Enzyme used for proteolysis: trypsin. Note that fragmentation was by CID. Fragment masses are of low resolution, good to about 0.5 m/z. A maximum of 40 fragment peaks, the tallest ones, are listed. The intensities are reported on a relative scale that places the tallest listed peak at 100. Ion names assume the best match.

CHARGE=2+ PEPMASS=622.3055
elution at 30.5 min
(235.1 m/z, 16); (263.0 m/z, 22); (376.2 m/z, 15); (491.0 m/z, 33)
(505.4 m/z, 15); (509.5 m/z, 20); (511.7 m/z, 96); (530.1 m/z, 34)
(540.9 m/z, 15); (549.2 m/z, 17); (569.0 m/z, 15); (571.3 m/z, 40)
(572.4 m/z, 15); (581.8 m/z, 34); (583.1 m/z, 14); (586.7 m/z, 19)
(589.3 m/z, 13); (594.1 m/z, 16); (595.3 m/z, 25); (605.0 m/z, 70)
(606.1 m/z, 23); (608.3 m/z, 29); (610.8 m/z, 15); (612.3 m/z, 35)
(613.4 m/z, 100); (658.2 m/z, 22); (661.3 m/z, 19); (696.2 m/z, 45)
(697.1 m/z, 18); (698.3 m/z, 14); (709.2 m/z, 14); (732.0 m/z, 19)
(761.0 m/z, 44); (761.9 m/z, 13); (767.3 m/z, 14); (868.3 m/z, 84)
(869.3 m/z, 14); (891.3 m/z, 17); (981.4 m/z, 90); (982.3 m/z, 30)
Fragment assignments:
y6	595.3
y7	696.2
y8	767.3
y9	868.3
y10	981.4
y10^2+	491.0
y11^2+	540.9
b2	263.0
b3	376.2
b5-H2O	530.1
a2	235.1
parent-H2O^2+	613.4
y7 iso1	697.1
y9 iso1	869.3
y10 iso1	982.3
Leading candidate: YVITATNSCGSK (0.99)
Modified residues: none
Mass error: +4.0 ppm
Share of listed intensity explained: 46%
Bonds covered: 6 of 11
Observed mass: 1242.596 Da
Residues whose order the peaks leave open: N7-K12